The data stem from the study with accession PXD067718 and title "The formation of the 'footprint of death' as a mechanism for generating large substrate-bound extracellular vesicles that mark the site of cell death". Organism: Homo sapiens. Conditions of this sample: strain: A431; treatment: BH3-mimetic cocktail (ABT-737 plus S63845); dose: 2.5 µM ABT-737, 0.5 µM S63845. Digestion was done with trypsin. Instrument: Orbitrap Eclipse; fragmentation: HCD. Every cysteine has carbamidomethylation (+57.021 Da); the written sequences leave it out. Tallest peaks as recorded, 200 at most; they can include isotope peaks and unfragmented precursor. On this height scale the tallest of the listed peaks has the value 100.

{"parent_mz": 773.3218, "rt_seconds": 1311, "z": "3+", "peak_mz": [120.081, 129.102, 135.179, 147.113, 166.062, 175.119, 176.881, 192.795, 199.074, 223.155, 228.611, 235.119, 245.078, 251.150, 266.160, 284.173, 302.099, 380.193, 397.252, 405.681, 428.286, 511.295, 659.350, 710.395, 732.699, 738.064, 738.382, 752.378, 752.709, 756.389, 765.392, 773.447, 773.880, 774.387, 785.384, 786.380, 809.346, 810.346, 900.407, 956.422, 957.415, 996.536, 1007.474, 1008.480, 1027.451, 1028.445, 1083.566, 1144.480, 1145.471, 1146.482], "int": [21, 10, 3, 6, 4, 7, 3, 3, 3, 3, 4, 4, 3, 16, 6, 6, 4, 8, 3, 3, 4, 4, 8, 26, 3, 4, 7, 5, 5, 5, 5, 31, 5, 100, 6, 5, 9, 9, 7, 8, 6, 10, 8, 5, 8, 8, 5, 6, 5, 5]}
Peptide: LHEAGGEDFAM(+15.99)DEDGDESIHK (0.99)
Modifications: oxidation on M11; Calculated mass: 2316.9441 Da; Error: -0.2 ppm; Bond coverage: 11 of 20; Protein: RNA-binding protein 8A (RBM8A, Q9Y5S9); Protein positions: 7-27; Observed mass: 2316.944 Da; Termini: one end was not made by the enzyme; Order taken from the database: L1-H2, A4-D8, D12-E13, G15-S18
Explained peaks:
imm F: 120.08
y1-H2O: 129.10
y1: 147.11
a2: 223.16
b2: 251.15
y2-H2O: 266.16
y2: 284.17
internal-GED: 302.10
b3: 380.19
y3: 397.25
y7: 785.38
y7 M+1: 786.38
b8: 809.35
b8 M+1: 810.35
y8: 900.41
b9: 956.42
b10: 1027.45
b10 M+1: 1028.45
y10: 1144.48